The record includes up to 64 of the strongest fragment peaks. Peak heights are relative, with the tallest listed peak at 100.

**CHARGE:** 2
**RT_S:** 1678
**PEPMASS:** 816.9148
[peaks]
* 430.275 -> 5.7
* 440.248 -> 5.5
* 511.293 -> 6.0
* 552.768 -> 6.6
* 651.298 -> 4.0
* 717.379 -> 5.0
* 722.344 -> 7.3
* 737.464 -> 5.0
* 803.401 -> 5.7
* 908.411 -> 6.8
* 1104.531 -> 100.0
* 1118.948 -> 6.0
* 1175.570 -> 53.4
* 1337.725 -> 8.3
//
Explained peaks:
- 722.344: y7
- 908.411: y9
- 1104.531: y11
- 552.768: y11(2+)
- 1175.570: y12
- 440.248: b5-H2O
- 511.293: b6-H2O
Top hit: TVSGIAPVADASSSQSR (prob. 0.90)
PTMs: none; Molecular formula: C66H113N21O27; Error: +2.2 ppm; Share of listed intensity explained: 82%; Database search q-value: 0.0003; Measured neutral mass: 1631.815 Da; Order taken from the database: T1-I5, P7-V8, A9-D10, A11-R17

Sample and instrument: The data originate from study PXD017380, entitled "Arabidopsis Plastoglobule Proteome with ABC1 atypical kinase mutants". The biological source of the sample is Arabidopsis thaliana. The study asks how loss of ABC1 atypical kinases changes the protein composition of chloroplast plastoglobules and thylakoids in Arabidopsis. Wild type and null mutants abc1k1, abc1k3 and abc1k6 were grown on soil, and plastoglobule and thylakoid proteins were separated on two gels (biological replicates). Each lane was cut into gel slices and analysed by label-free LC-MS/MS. Sample details: strain: Col-0; time: 2.5 weeks growth; medium: soil, 16 hour photoperiod. The protein sample was treated with trypsin for digestion. The instrument in this experiment was Q Exactive.